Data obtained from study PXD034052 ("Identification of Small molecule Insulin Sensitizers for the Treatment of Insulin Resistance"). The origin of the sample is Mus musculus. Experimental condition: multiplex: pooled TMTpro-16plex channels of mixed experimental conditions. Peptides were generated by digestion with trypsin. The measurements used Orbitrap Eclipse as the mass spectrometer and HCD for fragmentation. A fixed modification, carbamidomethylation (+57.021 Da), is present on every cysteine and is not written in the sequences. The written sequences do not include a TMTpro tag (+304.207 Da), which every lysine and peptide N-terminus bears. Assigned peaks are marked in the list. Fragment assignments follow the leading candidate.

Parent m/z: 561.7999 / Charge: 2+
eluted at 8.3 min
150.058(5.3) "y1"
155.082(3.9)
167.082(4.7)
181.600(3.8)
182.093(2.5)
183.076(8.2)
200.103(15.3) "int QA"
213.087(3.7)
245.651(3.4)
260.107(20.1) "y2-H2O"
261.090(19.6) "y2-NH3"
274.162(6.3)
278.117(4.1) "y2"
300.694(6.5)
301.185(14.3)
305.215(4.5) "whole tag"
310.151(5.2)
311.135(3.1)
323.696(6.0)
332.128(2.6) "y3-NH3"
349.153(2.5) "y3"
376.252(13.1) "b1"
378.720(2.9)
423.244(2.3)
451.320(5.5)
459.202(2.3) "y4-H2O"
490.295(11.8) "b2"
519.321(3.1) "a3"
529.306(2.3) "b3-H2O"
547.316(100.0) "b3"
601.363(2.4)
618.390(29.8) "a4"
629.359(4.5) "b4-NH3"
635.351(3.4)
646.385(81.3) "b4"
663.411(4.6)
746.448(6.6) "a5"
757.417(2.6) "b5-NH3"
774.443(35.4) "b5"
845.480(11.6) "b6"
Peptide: ANGVQAQM
How sure: 99%
Modified residues: only the fixed ones | Molecular formula: C40[13C]7H80N12[15N]2O15S | Error: +2.5 ppm | Explained intensity: 80% | Bond coverage: 7 of 7 | Peptide ends: one end was not made by the enzyme | Order not shown by the fragments: none